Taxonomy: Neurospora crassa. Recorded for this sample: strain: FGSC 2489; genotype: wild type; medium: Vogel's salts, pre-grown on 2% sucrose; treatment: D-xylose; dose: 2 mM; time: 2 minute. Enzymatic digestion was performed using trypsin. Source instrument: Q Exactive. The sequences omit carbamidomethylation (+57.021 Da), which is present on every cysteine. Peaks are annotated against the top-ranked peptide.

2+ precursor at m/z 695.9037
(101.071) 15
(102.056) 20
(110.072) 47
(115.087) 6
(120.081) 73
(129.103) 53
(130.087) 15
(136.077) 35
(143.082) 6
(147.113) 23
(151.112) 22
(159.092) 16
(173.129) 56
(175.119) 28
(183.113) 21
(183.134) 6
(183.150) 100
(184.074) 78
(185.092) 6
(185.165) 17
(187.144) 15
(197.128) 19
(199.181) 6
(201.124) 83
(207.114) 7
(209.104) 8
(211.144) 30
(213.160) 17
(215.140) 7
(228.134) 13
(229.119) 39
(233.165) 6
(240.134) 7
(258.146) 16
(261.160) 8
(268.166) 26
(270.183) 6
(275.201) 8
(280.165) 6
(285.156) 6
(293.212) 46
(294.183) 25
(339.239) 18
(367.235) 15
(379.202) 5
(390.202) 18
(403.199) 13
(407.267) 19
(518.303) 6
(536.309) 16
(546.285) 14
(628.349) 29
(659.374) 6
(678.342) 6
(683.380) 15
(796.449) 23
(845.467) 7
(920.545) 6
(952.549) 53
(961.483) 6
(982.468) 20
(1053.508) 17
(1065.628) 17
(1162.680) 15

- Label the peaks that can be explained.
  {"201.124": "a2", "120.081": "immonium F", "952.549": "y8", "129.103": "y1-18", "229.119": "b2", "268.166": "internal PLG", "294.183": "y2", "147.113": "y1", "796.449": "y6", "102.056": "immonium E", "407.267": "y3", "390.202": "internal LFE", "1065.628": "y9", "536.309": "y4", "683.380": "y5", "130.087": "y1-17", "367.235": "internal PLGV", "1162.680": "y10", "270.183": "internal LGV", "518.303": "y4-18"}

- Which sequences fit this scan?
    VEPLGVLFELFK (0.99)

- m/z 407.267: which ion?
  Assignment for m/z 407.267: y3, i.e. the last 3 residues (LFK), charge 1+.

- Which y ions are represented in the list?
  y1, y2, y3, y4, y5, y6, y8, y9 and y10.

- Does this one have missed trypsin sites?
  None were missed.